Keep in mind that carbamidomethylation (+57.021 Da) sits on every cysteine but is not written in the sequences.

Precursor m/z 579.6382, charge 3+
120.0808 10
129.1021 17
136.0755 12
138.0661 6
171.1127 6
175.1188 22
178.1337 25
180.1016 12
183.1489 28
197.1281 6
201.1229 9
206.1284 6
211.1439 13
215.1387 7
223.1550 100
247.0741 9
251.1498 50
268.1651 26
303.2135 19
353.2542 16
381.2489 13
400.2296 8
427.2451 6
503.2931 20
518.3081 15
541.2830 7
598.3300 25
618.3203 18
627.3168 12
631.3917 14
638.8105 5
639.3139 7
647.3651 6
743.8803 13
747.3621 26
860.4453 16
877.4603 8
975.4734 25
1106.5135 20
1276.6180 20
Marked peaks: y1 at 175.1188 | y2 at 303.2135 | y4 at 503.2931 | y5 at 618.3203 | y6 at 747.3621 | y7 at 860.4453 | y8 at 975.4734 | y9 at 1106.5135 | y11 at 1276.6180 | y11^2 at 638.8105 | y13^2 at 743.8803 | b2 at 251.1498 | b5 at 518.3081 | b6 at 631.3917 | b8 at 877.4603 | a2 at 223.1550 | int LG at 171.1127 | int IP-CO at 183.1489 | int IP at 211.1439 | int MD at 247.0741 | int PLG at 268.1651 | int IPLG at 381.2489 | int PLGLMD at 627.3168 | y11^2 isotope at 639.3139
Likeliest peptide: HIPLGLMDIEDAEKR
Confidence: high, 99%
Mods: none | Theoretical neutral mass: 1735.8927 Da | Protein match: Probable D-serine dehydratase (dsdA, B5Y6G7) | Position in protein: 33-47 | Taxon: Coprothermobacter proteolyticus | Residues the ladder does not order: H1-I2, P3-L4, A12-E13

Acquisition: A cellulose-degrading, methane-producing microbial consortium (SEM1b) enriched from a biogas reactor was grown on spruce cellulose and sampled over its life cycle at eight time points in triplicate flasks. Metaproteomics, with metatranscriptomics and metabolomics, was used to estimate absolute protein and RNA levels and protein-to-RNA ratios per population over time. Sample details: organism: SEM1b microbial consortium (Ruminiclostridium thermocellum, Coprothermobacter proteolyticus, Methanothermobacter thermautotrophicus and others); material: cells from culture; medium: spruce cellulose medium; time: 13 h. For digestion, trypsin was used. MS2 spectra: HCD, acquired on Q Exactive.